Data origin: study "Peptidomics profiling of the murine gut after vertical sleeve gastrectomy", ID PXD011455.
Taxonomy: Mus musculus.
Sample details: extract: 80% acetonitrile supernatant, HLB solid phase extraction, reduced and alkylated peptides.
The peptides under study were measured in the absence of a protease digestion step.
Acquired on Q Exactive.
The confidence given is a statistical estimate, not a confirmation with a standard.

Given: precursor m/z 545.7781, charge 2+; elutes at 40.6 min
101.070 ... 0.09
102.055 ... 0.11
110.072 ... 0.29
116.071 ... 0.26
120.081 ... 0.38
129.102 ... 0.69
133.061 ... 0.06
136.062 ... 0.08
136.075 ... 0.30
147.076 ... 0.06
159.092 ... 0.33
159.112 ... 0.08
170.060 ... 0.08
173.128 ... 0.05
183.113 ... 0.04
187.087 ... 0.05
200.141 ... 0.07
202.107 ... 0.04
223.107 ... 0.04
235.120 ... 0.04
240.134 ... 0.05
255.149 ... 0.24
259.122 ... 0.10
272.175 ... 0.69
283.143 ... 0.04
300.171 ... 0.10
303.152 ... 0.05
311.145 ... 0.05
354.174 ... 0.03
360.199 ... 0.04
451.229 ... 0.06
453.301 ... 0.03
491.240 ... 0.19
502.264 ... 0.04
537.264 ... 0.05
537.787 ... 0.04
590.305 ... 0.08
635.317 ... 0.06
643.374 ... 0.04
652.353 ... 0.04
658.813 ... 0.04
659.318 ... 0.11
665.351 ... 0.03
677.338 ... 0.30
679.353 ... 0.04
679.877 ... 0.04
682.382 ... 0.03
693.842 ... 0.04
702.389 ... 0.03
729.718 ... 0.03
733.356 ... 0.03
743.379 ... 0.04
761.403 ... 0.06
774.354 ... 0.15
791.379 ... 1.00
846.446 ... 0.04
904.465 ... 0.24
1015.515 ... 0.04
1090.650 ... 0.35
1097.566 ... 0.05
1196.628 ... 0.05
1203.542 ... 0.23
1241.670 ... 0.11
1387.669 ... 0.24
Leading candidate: WINSVMARN
How sure: 0.99
Runners-up: none found
Mods: none; Elemental formula: C47H75N15O13S; Organism: Mus musculus; Measured neutral mass: 1089.542 Da
Peaks accounted for: 133.061: y1; 360.199: y3; 491.240: y4; 590.305: y5; 677.338: y6; 791.379: y7; 904.465: y8; 300.171: b2; 774.354: y7-NH3; 272.175: a2; 537.264: precursor-NH3++; 159.092: imm. W